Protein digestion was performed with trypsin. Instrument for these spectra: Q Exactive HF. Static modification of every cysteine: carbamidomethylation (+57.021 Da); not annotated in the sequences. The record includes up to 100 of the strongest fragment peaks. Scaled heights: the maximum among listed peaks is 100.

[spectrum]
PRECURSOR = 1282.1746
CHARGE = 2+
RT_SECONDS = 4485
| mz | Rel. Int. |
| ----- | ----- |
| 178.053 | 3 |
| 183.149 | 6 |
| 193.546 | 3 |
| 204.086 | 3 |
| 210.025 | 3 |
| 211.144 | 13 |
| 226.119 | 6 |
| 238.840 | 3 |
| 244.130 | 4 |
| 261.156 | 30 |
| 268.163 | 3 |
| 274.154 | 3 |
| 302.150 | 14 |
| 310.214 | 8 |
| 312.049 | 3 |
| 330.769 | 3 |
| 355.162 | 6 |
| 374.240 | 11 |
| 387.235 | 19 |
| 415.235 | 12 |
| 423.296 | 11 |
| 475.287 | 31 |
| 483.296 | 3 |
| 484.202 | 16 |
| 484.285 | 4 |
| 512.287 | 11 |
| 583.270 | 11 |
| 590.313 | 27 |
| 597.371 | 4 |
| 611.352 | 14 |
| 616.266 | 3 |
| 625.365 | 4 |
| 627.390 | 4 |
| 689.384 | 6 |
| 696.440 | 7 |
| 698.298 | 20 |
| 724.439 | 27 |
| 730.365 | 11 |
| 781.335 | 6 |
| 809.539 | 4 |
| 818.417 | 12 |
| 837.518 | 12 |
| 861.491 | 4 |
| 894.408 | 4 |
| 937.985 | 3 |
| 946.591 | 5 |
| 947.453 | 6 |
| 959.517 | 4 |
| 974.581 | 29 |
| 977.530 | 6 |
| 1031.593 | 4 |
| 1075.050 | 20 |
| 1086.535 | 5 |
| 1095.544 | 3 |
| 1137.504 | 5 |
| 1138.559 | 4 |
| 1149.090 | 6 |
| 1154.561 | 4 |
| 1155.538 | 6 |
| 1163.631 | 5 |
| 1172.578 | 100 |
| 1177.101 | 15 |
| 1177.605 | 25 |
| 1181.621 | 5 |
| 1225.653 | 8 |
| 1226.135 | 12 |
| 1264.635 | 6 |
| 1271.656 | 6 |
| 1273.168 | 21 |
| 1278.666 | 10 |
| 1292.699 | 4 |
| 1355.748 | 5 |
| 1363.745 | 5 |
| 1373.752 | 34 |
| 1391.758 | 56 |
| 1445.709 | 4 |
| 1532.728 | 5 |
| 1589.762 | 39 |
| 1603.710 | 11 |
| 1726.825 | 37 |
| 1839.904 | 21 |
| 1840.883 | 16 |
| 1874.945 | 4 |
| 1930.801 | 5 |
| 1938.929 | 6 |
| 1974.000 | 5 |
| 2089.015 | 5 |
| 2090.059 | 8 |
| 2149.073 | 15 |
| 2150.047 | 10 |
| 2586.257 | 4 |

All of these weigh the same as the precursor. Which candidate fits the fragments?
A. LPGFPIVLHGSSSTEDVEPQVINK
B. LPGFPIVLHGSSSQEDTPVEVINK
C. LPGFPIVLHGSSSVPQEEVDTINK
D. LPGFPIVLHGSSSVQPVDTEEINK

C: LPGFPIVLHGSSSVPQEEVDTINK.

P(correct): 99%
Peak labels: {"261.156": "y2", "374.240": "y3", "475.287": "y4", "590.313": "y5", "689.384": "y6", "818.417": "y7", "947.453": "y8", "1172.578": "y10", "1271.656": "y11", "1445.709": "y13", "1532.728": "y14", "1589.762": "y15", "1726.825": "y16", "1839.904": "y17", "2149.073": "y20", "1075.050": "y20++", "1177.101": "y22++", "1225.653": "y23++", "211.144": "b2", "268.163": "b3", "415.235": "b4", "512.287": "b5", "625.365": "b6", "724.439": "b7", "837.518": "b8", "974.581": "b9", "1031.593": "b10", "1292.699": "b13", "1391.758": "b14", "1874.945": "b18", "937.985": "b18++", "1974.000": "b19", "1095.544": "b21++", "244.130": "y2-NH3", "1154.561": "y10-H2O", "1155.538": "y10-NH3", "1373.752": "b14-H2O", "1086.535": "b21-H2O++", "183.149": "a2", "387.235": "a4", "597.371": "a6", "696.440": "a7", "946.591": "a9", "1273.168": "precursor-H2O++", "226.119": "int PQ", "302.150": "int PGF", "310.214": "int PIV", "355.162": "int PQE", "423.296": "int PIVL", "484.202": "int PQEE", "583.270": "int PQEEV", "611.352": "int PGFPIV", "698.298": "int PQEEVD", "1177.605": "y22++ iso1"}